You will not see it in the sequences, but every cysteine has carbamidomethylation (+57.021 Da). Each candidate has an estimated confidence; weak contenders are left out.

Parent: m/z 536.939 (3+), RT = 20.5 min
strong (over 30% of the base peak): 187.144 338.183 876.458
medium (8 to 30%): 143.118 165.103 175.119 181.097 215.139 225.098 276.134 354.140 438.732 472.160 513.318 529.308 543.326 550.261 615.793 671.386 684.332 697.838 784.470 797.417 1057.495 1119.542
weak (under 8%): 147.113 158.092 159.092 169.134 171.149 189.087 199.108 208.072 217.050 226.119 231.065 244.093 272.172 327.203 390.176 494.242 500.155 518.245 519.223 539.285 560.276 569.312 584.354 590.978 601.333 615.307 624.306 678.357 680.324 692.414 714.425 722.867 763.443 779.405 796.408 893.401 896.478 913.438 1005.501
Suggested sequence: TLFQNEPTKPDYR
Probability: 0.99
Competing matches: nothing close
Elemental formula: C72H109N19O23
Matched intensity: 61%
Backbone bonds with an ion: 10 of 12
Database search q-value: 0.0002
Measured neutral mass: 1607.795 Da
Order not shown by the fragments: T1-L2, P10-D11
Ion assignments:
  158.092 y1-NH3
  175.119 y1
  181.097 int(PT-H2O)
  187.144 a2
  199.108 int(PT)
  215.139 b2
  244.093 int(NE)
  276.134 int(FQ)
  327.203 int(PTK)
  338.183 y2
  390.176 int(FQN)
  438.732 y7++
  519.223 int(FQNE)
  539.285 int(PTKPD)
  550.261 y4
  560.276 y9++
  615.793 y10-NH3++
  624.306 y10++
  678.357 y5
  697.838 y11++
  779.405 y6
  876.458 y7
  913.438 b8-H2O
  1005.501 y8
  1119.542 y9

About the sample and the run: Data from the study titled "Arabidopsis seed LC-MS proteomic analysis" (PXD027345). The sample analysed here came from Arabidopsis thaliana. Digestion protease: trypsin. Instrument used: Q Exactive HF. Fragmentation used: HCD.